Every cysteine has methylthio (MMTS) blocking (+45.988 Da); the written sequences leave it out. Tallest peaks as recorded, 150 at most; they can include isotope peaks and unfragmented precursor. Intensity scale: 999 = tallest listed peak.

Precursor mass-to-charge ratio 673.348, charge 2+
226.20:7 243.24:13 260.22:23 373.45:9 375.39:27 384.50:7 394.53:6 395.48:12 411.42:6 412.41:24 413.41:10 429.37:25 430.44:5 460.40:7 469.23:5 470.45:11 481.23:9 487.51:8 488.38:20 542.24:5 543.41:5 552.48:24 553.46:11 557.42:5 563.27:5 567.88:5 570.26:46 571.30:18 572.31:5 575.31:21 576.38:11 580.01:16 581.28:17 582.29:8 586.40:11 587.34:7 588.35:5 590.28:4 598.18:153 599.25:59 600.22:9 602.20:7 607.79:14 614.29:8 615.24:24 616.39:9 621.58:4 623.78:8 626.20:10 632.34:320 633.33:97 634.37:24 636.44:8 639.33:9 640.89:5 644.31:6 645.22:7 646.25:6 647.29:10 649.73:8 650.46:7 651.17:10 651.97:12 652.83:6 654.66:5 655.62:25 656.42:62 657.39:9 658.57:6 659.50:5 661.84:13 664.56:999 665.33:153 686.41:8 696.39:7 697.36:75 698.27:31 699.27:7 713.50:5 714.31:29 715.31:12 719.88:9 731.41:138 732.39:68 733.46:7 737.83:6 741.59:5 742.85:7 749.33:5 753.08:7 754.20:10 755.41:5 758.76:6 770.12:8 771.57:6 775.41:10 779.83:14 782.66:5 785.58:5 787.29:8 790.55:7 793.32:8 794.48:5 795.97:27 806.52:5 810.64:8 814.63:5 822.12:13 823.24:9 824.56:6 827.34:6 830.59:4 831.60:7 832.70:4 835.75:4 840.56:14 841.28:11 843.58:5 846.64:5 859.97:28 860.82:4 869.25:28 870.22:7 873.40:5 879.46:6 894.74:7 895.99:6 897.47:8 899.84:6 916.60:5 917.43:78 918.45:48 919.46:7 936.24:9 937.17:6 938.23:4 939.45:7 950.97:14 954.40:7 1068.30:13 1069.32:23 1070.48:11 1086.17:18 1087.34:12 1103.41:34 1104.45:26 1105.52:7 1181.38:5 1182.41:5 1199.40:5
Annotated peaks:
ion	m/z
y2 +LK	260.22
y3 +D	375.39
y4 +I	488.38
y5 +S	575.31
y6 +G	632.34
y7 +V	731.41
y8 +W	917.43
y9++ +W	552.48
b4	615.24
b5 +V	714.31
b4-NH3	598.18
b5-NH3	697.36
p-H2O++	664.56
b4-NH3 isotope	599.25
b4 isotope	616.39
y6 isotope	633.33
b5-NH3 isotope	698.27
b5 isotope	715.31
y7 isotope	732.39
y8 isotope	918.45
Candidate: QNWWVGSIDLK, probability 99%
Mods: none | Theoretical neutral mass: 1344.6826 Da | Matched intensity: 61% | Bond coverage: 8 of 10 | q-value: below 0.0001 | Protein: Dihydropteridine reductase (BEMITA_LOCUS10921, A0A9P0AJ48) | Species: Bemisia tabaci | Residues the ladder does not order: Q1-N2, L10-K11

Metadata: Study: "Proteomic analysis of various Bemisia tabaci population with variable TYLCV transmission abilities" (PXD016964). Species sampled: Bemisia tabaci. The sample: material: whole adult insects; medium: cotton seedlings. The digestion used trypsin. The instrument used was LTQ Orbitrap Velos. Expect fragment mass errors of up to 0.5 m/z.